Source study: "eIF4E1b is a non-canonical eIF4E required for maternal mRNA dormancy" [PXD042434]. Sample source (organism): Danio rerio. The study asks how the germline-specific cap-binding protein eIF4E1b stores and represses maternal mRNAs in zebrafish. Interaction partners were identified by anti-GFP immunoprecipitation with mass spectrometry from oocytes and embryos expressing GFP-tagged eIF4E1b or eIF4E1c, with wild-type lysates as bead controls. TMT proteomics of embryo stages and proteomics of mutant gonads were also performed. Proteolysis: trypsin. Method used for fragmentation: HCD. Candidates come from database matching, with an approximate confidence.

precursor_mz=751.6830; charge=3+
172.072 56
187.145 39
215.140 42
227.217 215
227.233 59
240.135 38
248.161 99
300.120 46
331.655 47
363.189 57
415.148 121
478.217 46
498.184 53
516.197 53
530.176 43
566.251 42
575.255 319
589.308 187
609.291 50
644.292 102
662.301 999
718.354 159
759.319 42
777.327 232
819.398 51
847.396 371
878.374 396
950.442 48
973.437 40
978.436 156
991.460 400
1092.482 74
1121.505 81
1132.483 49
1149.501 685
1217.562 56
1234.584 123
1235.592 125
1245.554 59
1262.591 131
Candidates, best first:
1) RGLFDEEMNGILTDPSDDTK 0.99
Modified residues: none
Chemical formula: C94H149N25O37S
Error: +0.2 ppm
Matched intensity: 91%
Backbone bonds with an ion: 13 of 19
Protein match: Plectin (pleca, A0A8M9P1W1)
Organism: Danio rerio
Neutral mass: 2252.027 Da
Residues the ladder does not order: R1-D5, P15-S16, T19-K20
Marked peaks: {"NG internal": 172.072, "LT-CO internal": 187.145, "LT internal": 215.140, "y2": 248.161, "DPS internal": 300.120, "y6++": 331.655, "y3": 363.189, "DPSD internal": 415.148, "y4": 478.217, "PSDDT internal": 516.197, "b10-H2O++": 566.251, "b10++": 575.255, "b5": 589.308, "y6-H2O": 644.292, "y6": 662.301, "b6": 718.354, "y7-H2O": 759.319, "y7": 777.327, "a7": 819.398, "b7": 847.396, "y8": 878.374, "a8": 950.442, "b8": 978.436, "y9": 991.460, "b9": 1092.482, "a10": 1121.505, "b10-NH3": 1132.483, "b10": 1149.501, "a11": 1234.584, "a11 iso1": 1235.592, "b11-NH3": 1245.554, "b11": 1262.591}